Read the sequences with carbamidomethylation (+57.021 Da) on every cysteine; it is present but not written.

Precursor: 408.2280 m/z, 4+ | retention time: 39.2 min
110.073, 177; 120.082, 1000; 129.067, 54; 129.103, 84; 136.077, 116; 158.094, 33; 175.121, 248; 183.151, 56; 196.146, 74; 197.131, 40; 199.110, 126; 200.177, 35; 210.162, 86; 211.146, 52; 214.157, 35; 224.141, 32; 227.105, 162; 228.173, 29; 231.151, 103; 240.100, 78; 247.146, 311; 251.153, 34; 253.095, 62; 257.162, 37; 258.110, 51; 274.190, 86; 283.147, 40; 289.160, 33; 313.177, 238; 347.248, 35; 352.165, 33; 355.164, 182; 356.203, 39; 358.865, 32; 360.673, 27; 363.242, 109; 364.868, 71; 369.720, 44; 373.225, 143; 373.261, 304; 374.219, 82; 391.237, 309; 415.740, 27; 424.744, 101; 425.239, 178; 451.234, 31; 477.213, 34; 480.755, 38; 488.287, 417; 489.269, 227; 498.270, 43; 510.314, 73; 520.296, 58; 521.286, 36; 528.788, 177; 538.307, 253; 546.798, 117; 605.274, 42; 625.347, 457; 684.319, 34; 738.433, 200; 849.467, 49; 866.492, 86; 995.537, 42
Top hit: KVYFPEQIHDVVR
Certainty: 99%
PTMs: none
Molecular formula: C76H116N20O20
Intensity explained: 81%
Bonds covered: 11 of 12
From protein: Neutral cholesterol ester hydrolase 1 (NCEH1, Q6PIU2)
Protein's organism: Homo sapiens
Neutral mass: 1628.883 Da
Matched peaks:
imm. F: 120.082
y5+: 625.347
y4+: 488.287
b3+: 391.237
y3+: 373.261
b4+: 538.307
y1+: 175.121
y5++: 313.177
y8-H2O++: 489.269
y6+: 738.433
int(PEQ): 355.164
y7-NH3++: 425.239
imm. H: 110.073
int(PE): 227.105
b3-H2O+: 373.225
int(PE-CO): 199.110
y9++: 546.798
imm. Y: 136.077
a3+: 363.242
y7-H2O++: 424.744
y7+: 866.492
y2+: 274.190
b2-H2O+: 210.162
int(EQ-H2O): 240.100
a4+: 510.314
y9+++: 364.868
int(HD): 253.095
b4-H2O+: 520.296
b2-NH3+: 211.146
int(EQ): 258.110
y7-NH3+: 849.467
y6++: 369.720
y8++: 498.270
y8+: 995.537
y2-NH3+: 257.162
b4-NH3+: 521.286
a2+: 200.177
int(IH): 251.153
y1-NH3+: 158.094
int(HDV): 352.165
int(HDVV): 451.234
b2+: 228.173

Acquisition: Sample origin: Homo sapiens. Fragmentation: HCD.